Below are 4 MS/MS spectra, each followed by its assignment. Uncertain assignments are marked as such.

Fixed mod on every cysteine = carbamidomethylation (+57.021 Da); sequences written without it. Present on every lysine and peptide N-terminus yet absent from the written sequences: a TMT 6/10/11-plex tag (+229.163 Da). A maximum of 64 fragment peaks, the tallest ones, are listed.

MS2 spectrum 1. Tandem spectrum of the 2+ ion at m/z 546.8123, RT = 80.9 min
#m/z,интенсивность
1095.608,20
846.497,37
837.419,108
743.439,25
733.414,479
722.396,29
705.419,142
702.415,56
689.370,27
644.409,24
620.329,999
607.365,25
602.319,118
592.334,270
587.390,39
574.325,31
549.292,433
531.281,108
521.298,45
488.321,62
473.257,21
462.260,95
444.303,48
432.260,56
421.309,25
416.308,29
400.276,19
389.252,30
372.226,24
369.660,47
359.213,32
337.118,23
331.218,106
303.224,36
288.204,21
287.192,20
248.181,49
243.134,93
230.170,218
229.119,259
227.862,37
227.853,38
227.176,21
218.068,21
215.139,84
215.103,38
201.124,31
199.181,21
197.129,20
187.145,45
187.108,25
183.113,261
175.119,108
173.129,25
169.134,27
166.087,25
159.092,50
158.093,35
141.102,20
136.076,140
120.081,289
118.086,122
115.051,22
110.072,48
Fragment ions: {"118.086": "y1", "199.181": "internal IL-CO", "215.139": "internal LE-CO", "227.176": "internal IL", "229.119": "y2-H2O", "230.170": "tag ion", "243.134": "internal LE", "303.224": "a1", "331.218": "b1", "462.260": "b2", "521.298": "a3", "531.281": "b3-H2O", "549.292": "b3", "592.334": "a4", "602.319": "b4-H2O", "620.329": "b4", "705.419": "a5", "733.414": "b5", "846.497": "b6"}
Leading candidate: TMSAILEV (0.90)

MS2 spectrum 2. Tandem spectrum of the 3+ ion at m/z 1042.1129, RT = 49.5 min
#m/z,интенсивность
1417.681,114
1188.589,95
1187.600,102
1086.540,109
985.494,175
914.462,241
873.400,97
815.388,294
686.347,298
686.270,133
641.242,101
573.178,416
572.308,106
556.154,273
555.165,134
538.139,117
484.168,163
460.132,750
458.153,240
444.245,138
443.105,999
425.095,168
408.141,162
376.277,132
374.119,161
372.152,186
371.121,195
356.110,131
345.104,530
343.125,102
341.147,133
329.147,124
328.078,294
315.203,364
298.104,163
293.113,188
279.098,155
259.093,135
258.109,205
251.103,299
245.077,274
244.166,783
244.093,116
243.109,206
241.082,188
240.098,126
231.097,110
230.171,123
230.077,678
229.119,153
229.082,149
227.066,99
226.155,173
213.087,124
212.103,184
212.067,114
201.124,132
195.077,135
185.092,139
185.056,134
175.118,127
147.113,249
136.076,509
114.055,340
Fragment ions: -
Leading candidate: no peptide assigned

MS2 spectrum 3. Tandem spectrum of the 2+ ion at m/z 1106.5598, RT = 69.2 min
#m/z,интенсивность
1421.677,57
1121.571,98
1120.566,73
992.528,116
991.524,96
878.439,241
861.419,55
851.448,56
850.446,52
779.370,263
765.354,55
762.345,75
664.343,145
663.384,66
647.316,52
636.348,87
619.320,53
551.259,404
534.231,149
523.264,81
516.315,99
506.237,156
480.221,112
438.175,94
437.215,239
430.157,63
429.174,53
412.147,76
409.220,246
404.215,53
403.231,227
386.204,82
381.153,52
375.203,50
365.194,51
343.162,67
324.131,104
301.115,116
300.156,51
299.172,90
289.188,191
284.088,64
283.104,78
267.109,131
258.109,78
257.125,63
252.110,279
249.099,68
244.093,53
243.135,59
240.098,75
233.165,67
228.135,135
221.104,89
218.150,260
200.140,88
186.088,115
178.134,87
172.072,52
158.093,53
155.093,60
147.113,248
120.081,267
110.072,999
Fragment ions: {"120.081": "Imm-F", "158.093": "y1-NH3", "386.204": "y3-NH3", "403.231": "y3", "619.320": "y10-H2O²⁺", "663.384": "y5", "1120.566": "b6", "1121.571": "b6 iso1"}
Leading candidate: NRFM(+15.99)YYATQELFLDR (0.25) or another sequence or form (0.75)

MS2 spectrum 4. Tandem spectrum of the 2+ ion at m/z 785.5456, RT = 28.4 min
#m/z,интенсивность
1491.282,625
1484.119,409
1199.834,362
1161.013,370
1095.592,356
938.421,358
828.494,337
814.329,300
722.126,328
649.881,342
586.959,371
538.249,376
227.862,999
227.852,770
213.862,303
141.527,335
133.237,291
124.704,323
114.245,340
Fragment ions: -
Leading candidate: no confident match

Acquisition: Sample organism: Drosophila melanogaster. Recorded for this sample: extract: iPOND streptavidin pull-down of EdU-labelled nascent chromatin; multiplexed conditions: EdU pulse and thymidine chase replicates. The peptides come from proteins digested with trypsin. Peptide fragmentation: HCD.